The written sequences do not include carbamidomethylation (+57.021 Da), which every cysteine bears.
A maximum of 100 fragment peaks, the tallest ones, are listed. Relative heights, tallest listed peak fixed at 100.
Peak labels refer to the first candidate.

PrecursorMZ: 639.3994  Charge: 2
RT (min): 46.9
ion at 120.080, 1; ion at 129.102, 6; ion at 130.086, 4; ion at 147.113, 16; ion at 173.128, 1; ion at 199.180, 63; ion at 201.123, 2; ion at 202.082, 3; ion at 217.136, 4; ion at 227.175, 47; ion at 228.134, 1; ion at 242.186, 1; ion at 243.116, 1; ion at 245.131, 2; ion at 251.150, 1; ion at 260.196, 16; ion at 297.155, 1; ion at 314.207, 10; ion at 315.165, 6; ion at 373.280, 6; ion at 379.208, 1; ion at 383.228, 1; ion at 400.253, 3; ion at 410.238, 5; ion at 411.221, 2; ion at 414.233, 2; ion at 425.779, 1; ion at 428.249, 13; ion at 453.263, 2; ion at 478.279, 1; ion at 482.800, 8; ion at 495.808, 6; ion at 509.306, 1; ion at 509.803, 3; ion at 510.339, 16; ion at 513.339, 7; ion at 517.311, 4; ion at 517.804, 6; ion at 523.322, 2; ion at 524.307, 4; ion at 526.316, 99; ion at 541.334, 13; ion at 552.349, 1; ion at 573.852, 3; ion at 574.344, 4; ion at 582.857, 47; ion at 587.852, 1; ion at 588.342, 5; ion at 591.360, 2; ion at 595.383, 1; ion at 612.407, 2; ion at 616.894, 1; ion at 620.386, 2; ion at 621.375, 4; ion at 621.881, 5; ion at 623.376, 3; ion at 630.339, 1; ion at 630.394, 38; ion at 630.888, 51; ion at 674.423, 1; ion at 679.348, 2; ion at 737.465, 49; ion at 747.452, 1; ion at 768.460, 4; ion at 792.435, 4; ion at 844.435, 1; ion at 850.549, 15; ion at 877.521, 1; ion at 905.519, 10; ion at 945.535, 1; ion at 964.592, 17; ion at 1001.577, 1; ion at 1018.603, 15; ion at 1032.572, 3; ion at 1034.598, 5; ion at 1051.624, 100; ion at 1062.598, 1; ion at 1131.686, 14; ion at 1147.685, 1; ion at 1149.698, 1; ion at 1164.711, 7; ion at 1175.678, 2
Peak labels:
147.11,y1
260.20,y2
373.28,y3
510.34,y4
737.47,y6
850.55,y7
425.78,y7++
964.59,y8
482.80,y8++
1051.62,y9
526.32,y9++
1164.71,y10
582.86,y10++
227.18,b2
314.21,b3
428.25,b4
541.33,b5
768.46,b7
905.52,b8
453.26,b8++
1018.60,b9
509.80,b9++
1131.69,b10
129.10,y1-H2O
130.09,y1-NH3
242.19,y2-H2O
621.38,y5-NH3
1034.60,y9-NH3
517.31,y9-H2O++
517.80,y9-NH3++
1147.69,y10-NH3
573.85,y10-H2O++
574.34,y10-NH3++
410.24,b4-H2O
411.22,b4-NH3
523.32,b5-H2O
524.31,b5-NH3
623.38,b6-NH3
1001.58,b9-NH3
199.18,a2
400.25,a4
513.34,a5
877.52,a8
630.39,precursor-H2O++
630.89,precursor-NH3++
173.13,int(LS-CO)
201.12,int(LS)
202.08,int(SN)
228.13,int(NL)
251.15,int(HI)
297.16,int(LSN-H2O)
315.17,int(LSN)
379.21,int(QHI)
414.23,int(SNLV)
478.28,int(LVQH)
Candidates:
1. ILSNLVQHILK 99%
Formula: C59H104N16O15; Theoretical neutral mass: 1276.7867 Da; Precursor mass error: -1.9 ppm; Bonds covered: 9 of 10; Measured neutral mass: 1276.784 Da

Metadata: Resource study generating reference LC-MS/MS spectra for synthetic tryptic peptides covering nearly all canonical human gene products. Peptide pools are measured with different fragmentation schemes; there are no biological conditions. Sample conditions: run type: standard. Fragmentation | HCD. The peptides are synthetic standards.